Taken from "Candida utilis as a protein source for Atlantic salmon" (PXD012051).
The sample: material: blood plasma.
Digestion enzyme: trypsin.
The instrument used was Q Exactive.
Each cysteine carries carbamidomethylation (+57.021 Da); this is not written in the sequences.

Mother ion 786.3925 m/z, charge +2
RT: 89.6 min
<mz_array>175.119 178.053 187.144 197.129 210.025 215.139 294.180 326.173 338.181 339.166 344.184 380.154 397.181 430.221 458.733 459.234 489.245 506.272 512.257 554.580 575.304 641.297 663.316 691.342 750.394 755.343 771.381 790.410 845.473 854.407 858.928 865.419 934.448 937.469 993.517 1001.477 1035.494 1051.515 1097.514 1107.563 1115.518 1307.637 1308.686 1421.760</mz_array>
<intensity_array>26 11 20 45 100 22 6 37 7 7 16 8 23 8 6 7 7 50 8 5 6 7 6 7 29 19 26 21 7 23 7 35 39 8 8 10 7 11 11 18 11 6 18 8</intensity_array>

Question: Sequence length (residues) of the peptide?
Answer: The peptide has 13 residues.

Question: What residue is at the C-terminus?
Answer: K = lysine.

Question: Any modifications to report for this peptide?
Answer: Yes, modified as follows: oxidation on M11.

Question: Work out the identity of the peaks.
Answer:
197.129: b2-H2O
326.173: b3-H2O
854.407: y7
215.139: b2
790.410: y7-CH4SO
187.144: a2
755.343: y6
344.184: b3
1115.518: y9
1097.514: y9-H2O
1051.515: y9-CH4SO
1001.477: y8
512.257: y4
691.342: y6-CH4SO
641.297: y5
294.180: y2

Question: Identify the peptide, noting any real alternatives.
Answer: ITEINFVNEAM(ox)FK, probability 99%

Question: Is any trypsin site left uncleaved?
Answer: Missed sites: 0.

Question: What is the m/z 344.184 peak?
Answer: m/z 344.184 is labelled b3, which refers to the first 3 residues (ITE), charge 1+.